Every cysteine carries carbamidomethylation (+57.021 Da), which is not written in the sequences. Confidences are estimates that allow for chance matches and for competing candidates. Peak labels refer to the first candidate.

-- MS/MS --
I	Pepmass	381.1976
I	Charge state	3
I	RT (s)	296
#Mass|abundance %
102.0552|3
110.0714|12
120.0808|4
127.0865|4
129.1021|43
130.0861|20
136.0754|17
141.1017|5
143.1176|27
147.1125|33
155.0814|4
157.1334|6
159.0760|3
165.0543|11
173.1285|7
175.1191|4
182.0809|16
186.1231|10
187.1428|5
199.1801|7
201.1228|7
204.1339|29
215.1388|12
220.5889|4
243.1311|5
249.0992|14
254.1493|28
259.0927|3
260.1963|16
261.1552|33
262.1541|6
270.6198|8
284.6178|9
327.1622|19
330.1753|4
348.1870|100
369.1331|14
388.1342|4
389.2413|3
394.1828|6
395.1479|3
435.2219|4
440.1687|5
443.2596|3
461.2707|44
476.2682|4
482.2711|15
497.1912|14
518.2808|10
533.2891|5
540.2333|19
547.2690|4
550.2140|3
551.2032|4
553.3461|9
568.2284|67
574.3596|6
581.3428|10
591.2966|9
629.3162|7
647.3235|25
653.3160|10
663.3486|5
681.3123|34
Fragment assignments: y(4) at 348.19, b(6) at 568.23, y(5) at 461.27, y(1)-H2O at 129.10, b(7) at 681.31, y(3) at 261.16, y(1) at 147.11, y(2) at 204.13, y(1)-NH3 at 130.09, a(6) at 540.23, b(3) at 369.13, b(5)²⁺ at 249.10, b(5) at 497.19, imm. H at 110.07, y(2)-H2O at 186.12, a(7) at 653.32, b(6)²⁺ at 284.62, internal IS at 201.12, internal IS-CO at 173.13, y(6) at 574.36, b(4) at 440.17, b(4)²⁺ at 220.59, y(4)-H2O at 330.18, b(6)-H2O at 550.21, y(5)-H2O at 443.26
Peptide call: [Carbamyl]-MGHAGAIISGGK, fairly high
Chemical formula: C47H80N16O15S | Cleavages seen: 9 of 11 | Source protein: Succinate--CoA ligase [ADP/GDP-forming] subunit alpha, mitochondrial (scsA, P36967) | Taxon: Dictyostelium discoideum | Measured neutral mass: 1140.571 Da | Order not fixed by the main ion series: M1-H3

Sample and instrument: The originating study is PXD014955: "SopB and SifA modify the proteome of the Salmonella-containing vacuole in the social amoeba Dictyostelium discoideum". The study's record names Dictyostelium discoideum and Salmonella enterica subsp. enterica serovar Typhimurium str. 14028S. Recorded for this sample: fraction: gel slice 7. For digestion, trypsin was used. Instrument: Q Exactive; fragmentation: HCD.